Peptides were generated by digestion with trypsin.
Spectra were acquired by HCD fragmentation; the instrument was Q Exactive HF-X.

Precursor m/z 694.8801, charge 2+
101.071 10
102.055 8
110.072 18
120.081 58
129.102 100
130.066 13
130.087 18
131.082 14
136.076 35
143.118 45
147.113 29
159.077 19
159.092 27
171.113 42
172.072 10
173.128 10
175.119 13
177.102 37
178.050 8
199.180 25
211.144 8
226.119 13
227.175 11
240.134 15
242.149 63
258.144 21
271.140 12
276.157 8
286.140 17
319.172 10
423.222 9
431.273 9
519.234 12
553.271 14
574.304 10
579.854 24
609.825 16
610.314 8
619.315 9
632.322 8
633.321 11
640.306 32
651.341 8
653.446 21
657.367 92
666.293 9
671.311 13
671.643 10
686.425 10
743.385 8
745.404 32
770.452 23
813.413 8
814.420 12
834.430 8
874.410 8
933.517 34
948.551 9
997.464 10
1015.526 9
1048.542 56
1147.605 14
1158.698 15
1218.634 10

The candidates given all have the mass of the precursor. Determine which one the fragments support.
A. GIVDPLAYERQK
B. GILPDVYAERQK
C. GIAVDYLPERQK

GIAVDYLPERQK, option C. Ion types: b and y; matched: 5 for A, 5 for B and 13 for C.

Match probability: 0.99
Fragment assignments: 129.102: y1-H2O; 657.367: y5; 242.149: b3; 1048.542: y8; 143.118: a2; 171.113: b2; 136.076: imm Y; 933.517: y7; 147.113: y1; 770.452: y6; 258.144: y2-NH3; 130.087: y1-NH3; 286.140: int. AVD; 609.825: y10(2+); 1147.605: y9; 1218.634: y10; 101.071: imm Q; 574.304: y9(2+); 619.315: b6; 431.273: y3; 102.055: imm E; 211.144: int. LP